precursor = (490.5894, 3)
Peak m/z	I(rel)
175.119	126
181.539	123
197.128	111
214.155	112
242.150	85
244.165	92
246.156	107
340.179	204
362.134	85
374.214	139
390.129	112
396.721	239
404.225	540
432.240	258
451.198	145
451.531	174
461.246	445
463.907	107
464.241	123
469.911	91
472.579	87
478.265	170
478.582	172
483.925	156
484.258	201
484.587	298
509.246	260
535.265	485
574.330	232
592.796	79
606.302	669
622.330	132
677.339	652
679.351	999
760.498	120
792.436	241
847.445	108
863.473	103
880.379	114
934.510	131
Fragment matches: 175.12 -> y1 | 214.16 -> a2 | 242.15 -> b2 | 246.16 -> y2 | 374.21 -> y3 | 451.20 -> y8 2+ | 461.25 -> y4 | 484.59 -> p-H2O 3+ | 574.33 -> y5
Candidate sequences:
1. QLLTLSSELSQAR, carrying an aluminium ion in place of three protons (+23.958 Da) at an undetermined site (very likely)
Source protein: Ezrin (EZR, P15311)
Taxon: Homo sapiens
Measured neutral mass: 1468.746 Da

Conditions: Organism of origin: Homo sapiens. In situ photo-crosslinking (SDA, UV) of HCT116 cells with a tagged proteasome subunit, followed by pull-down and crosslinking mass spectrometry to map proteasome interactions. These runs are size-exclusion fractions of enriched crosslinked peptides from the 26S proteasome, measured with a BoxCar method. Sample conditions: treatment: in situ SDA crosslinking with UV; fraction: SEC fraction 9. Proteolytic enzyme: trypsin. Instrument = Orbitrap Eclipse.